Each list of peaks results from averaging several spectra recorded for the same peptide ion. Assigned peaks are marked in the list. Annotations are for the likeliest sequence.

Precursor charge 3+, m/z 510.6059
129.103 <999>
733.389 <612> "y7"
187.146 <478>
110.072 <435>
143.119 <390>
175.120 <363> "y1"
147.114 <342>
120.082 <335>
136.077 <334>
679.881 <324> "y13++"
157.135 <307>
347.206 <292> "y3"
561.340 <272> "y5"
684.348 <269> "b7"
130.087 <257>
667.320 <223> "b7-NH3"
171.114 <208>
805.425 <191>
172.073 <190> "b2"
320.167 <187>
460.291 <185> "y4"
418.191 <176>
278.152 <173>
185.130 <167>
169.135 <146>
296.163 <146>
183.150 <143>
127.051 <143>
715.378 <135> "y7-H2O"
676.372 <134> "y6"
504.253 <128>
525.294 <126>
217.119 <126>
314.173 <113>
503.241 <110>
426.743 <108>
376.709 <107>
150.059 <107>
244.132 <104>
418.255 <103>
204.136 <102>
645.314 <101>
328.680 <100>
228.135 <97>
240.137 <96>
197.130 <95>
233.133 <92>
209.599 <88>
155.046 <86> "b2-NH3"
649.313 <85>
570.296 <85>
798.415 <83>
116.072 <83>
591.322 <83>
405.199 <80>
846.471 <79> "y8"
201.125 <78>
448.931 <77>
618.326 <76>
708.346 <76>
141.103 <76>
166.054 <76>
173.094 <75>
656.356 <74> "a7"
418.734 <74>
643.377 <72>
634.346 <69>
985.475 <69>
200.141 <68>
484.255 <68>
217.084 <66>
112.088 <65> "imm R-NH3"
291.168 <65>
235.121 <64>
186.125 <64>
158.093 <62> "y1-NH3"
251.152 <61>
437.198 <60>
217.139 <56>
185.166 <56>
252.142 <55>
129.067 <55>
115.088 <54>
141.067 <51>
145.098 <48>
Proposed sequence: GNGGRELIGDTLTAR 0.99
Formula: C62H108N22O23
Theoretical neutral mass: 1528.7958 Da
Protein match: Uroporphyrinogen-III synthase (hemD, P09126)
Residues: 134-148
Stretches of unproven order: G1-N2, G3-L7, T13-A14

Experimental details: The sample derives from Escherichia coli. Ions fragmented via HCD.